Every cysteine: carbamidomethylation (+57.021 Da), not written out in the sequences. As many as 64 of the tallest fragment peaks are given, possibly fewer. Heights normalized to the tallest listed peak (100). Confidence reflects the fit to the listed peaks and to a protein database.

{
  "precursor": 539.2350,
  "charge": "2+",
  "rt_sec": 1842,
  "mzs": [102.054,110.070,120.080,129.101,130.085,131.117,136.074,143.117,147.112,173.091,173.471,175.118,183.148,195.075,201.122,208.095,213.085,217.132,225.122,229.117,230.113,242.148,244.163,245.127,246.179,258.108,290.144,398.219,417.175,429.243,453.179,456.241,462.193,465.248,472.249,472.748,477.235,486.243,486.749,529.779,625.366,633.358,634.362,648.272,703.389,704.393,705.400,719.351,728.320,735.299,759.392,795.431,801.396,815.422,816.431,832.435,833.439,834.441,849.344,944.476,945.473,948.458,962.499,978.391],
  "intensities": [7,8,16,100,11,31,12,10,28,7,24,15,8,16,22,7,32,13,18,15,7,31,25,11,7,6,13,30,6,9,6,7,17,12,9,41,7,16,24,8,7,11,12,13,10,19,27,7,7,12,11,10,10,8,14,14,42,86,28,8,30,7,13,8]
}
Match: VENSWGDDR
Assignment confidence: 0.90
PTMs: none
Calculated monoisotopic mass: 1076.4523 Da
Error: +2.9 ppm
Matched intensity: 13%
Bond coverage: 7 of 8
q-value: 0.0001
Taxon: Labeo rohita
Measured neutral mass: 1076.455 Da
Peak identities: {"102.054": "E immonium", "175.118": "y(1)+", "201.122": "a(2)+", "229.117": "b(2)+", "290.144": "y(2)+", "462.193": "y(4)+", "648.272": "y(5)+", "735.299": "y(6)+", "849.344": "y(7)+", "978.391": "y(8)+"}

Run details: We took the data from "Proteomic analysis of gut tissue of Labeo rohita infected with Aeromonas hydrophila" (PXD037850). Species: Labeo rohita. Sample details: material: intestine tissue; treatment: vehicle (PBS injection); time: 48 hours post infection. Protease used: trypsin. Mass spectrometer Orbitrap Fusion, fragmentation HCD.